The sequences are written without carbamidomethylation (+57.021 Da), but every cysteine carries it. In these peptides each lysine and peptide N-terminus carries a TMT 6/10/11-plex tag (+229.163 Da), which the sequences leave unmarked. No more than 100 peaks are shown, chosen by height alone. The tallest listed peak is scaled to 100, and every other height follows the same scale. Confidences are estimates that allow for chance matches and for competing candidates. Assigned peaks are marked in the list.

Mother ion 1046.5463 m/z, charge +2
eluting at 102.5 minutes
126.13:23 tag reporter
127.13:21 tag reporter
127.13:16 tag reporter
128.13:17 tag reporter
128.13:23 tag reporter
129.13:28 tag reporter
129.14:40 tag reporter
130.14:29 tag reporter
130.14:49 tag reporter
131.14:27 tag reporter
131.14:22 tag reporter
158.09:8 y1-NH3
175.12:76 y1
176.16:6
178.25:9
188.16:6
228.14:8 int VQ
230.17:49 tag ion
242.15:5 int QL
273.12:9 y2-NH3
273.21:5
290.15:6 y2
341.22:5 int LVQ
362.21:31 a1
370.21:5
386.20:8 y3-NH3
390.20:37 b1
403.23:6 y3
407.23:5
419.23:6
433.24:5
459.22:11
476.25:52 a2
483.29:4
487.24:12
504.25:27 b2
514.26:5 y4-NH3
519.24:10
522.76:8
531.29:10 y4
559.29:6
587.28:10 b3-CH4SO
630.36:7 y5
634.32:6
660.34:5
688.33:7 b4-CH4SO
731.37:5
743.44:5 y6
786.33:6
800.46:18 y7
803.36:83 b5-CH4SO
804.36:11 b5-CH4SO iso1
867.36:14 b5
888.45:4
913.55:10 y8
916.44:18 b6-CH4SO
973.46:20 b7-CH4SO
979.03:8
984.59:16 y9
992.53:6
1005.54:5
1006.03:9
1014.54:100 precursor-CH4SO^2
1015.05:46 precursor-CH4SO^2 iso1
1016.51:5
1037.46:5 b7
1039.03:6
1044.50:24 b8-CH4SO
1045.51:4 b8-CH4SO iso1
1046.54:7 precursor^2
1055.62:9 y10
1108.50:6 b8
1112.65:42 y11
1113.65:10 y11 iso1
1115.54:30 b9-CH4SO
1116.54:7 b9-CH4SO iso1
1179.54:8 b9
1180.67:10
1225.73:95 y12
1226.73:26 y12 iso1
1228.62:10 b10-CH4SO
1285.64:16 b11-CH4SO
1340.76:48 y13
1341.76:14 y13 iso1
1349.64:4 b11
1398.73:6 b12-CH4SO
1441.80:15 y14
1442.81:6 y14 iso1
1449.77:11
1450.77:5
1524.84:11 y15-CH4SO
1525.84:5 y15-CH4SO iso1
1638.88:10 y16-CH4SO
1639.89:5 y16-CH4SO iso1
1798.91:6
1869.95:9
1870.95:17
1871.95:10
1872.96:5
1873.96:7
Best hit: CNM(+15.99)TDIGAAIGLVQLDR - 99%
PTMs: oxidation on M3
Chemical formula: C84[13C]4H151N24[15N]O29S2
Calculated monoisotopic mass: 2091.0656 Da
Explained intensity: 85%
From protein: DegT/DnrJ/EryC1/StrS aminotransferase (Dhaf_1037, B8FZM3)
Organism: Desulfitobacterium hafniense
Residues the ladder does not order: none

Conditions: The specimen is from Desulfitobacterium hafniense DCB-2. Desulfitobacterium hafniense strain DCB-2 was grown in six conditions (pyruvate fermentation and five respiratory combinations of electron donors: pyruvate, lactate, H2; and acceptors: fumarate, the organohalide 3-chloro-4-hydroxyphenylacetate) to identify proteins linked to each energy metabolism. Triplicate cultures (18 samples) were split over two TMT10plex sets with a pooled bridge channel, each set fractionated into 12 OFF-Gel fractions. Sample conditions: strain: DCB-2; material: cells; extract: OFF-Gel peptide fraction; fraction: 01. The peptides come from proteins digested with trypsin. Measured on Orbitrap Fusion Lumos (HCD).